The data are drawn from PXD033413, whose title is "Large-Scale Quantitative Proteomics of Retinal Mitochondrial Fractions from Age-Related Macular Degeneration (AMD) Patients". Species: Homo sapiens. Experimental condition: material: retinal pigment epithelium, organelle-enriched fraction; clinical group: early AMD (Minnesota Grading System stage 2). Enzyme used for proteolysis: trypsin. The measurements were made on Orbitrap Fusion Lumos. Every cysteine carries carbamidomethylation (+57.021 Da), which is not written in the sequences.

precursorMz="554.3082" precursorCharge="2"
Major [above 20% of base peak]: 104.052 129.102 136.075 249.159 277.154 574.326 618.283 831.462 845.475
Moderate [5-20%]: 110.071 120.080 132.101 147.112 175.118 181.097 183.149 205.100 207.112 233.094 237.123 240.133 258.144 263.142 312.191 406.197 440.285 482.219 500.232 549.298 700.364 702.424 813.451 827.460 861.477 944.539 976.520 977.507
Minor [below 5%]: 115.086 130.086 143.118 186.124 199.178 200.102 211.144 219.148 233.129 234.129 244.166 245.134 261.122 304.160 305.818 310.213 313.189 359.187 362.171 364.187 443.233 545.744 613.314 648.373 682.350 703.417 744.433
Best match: YLEKPITML (high, 99%)
Modifications: none
Calculated monoisotopic mass: 1106.6046 Da
Share of listed intensity explained: 66%
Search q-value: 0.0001
Species: Homo sapiens
Precursor neutral mass: 1106.602 Da
Cleavage: one end was not made by the enzyme
Residues the ladder does not order: P5-I6
Ions assigned:
- 104.052: Imm-M
- 132.101: y1+
- 136.075: Imm-Y
- 183.149: internal-PI-CO
- 205.100: internal-TM-CO
- 211.144: internal-PI
- 233.094: internal-TM
- 240.133: internal-EK-H2O
- 245.134: y2-H2O+
- 249.159: a2+
- 258.144: internal-EK
- 263.142: y2+
- 277.154: b2+
- 312.191: internal-PIT
- 364.187: y3+
- 406.197: b3+
- 440.285: internal-KPIT
- 443.233: internal-PITM
- 574.326: y5+
- 702.424: y6+
- 744.433: b6+
- 813.451: y7-H2O+
- 827.460: b7-H2O+
- 831.462: y7+
- 845.475: b7+
- 944.539: y8+
- 976.520: b8+